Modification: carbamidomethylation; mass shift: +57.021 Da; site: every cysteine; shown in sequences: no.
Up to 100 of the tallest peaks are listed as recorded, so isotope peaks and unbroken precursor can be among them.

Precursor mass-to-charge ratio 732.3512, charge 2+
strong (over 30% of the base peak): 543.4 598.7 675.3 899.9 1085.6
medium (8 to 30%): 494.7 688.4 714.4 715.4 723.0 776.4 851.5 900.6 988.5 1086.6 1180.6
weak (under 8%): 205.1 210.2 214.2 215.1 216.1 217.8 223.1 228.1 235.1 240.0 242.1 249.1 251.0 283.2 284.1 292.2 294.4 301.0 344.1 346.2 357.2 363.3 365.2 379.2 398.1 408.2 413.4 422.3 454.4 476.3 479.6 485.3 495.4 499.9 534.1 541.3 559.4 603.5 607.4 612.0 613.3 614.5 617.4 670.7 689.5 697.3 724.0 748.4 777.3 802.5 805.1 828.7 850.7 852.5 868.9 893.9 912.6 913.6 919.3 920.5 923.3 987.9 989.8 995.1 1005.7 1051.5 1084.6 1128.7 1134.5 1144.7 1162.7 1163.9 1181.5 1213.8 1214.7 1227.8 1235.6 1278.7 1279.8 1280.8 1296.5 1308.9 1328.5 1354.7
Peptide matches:
1) SYQPHYFQEVR(+10) (99%)
Formula: C61[13C]6H92N14[15N]4O19 | Precursor error: +0.7 ppm | Intensity explained: 49% | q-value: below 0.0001 | From protein: Cytidine deaminase (NWMN_1471, A0A0H3K8E4) | Position in protein: 2-12 | Observed mass: 1462.688 Da | Residues the ladder does not order: S1-Y2, V10-R11
Annotated peaks: 284.1 = y2, 413.4 = y3, 541.3 = y4, 688.4 = y5, 851.5 = y6, 988.5 = y7, 494.7 = y7++, 1085.6 = y8, 543.4 = y8++, 1213.8 = y9, 607.4 = y9++, 379.2 = b3, 613.3 = b5, 776.4 = b6, 923.3 = b7, 1180.6 = b9, 223.1 = a2, 748.4 = a6, 723.0 = p-H2O++, 689.5 = y5 iso1, 777.3 = b6 iso1, 852.5 = y6 iso1, 1086.6 = y8 iso1, 1181.5 = b9 iso1, 1214.7 = y9 iso1

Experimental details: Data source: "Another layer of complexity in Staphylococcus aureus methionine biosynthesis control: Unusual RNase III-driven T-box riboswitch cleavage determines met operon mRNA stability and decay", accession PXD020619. The sample is from Staphylococcus aureus subsp. aureus str. Newman. The sample: strain: Newman; material: cells; medium: chemically defined medium without methionine; treatment: methionine addition after methionine deprivation; dose: 10 mM methionine. The digest was prepared with trypsin. MS2 resolution: low (0.5 m/z tolerance).